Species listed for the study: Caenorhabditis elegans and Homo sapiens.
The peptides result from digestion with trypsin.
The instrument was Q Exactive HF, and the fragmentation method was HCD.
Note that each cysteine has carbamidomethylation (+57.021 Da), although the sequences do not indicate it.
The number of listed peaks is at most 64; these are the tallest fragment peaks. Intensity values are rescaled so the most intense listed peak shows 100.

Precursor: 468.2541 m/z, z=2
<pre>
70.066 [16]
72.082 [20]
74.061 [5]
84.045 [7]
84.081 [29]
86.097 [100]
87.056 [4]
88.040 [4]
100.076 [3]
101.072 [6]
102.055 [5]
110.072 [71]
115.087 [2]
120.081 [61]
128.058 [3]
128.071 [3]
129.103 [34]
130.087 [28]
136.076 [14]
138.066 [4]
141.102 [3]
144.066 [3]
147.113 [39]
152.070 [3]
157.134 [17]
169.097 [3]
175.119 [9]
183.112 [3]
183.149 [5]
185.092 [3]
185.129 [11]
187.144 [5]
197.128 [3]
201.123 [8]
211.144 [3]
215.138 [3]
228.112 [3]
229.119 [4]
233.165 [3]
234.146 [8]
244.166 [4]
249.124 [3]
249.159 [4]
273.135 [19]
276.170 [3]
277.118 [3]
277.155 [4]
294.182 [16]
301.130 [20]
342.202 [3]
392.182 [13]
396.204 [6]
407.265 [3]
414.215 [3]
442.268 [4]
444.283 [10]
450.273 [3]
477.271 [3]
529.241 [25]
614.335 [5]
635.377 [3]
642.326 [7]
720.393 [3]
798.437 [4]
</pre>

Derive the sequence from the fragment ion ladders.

The precursor is at m/z 468.2541, its charge is 2+, and its neutral mass is 934.494 Da.

y ions, from the C-terminus, starting at water plus a proton (19.018):
y1 147.113: +128.095 = K
y2 294.182: +147.069 = F
y3 407.265: +113.083 = L/I
y5 635.377: +228.112 = perhaps D + L/I, or E + V, or M + P (order unknown)
y6 798.437: +163.060 = Y
From the last y ion to the intact peptide (MH+): 137.06 = H

b series from the N-terminal end, starting value H+ (1.007):
b2 301.130: +300.123 = perhaps H + Y, or N + W (order unknown)
b3 414.215: +113.085 = L/I
b4 529.241: +115.026 = D
b5 642.326: +113.085 = L/I
Last b ion to whole peptide (MH+, less water): 275.16 = perhaps F + K (order unknown)

The peptide assignment is HYLDIFK, for which the calculated mass is 934.491 Da. Telling L from I takes more than these masses.

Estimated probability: 99%
Assigned peaks: 147.113 is y_1, 294.182 is y_2, 407.265 is y_3, 635.377 is y_5, 798.437 is y_6, 301.130 is b_2, 414.215 is b_3, 529.241 is b_4, 642.326 is b_5, 129.103 is y_1-18, 130.087 is y_1-17, 276.170 is y_2-18, 277.155 is y_2-17, 396.204 is b_3-18, 273.135 is a_2, 614.335 is a_5, 201.123 is int. LD-28, 229.119 is int. LD, 342.202 is int. LDI, 392.182 is int. YLD, 84.081 is immonium K-17, 86.097 is immonium L/I, 88.040 is immonium D, 110.072 is immonium H, 120.081 is immonium F, 136.076 is immonium Y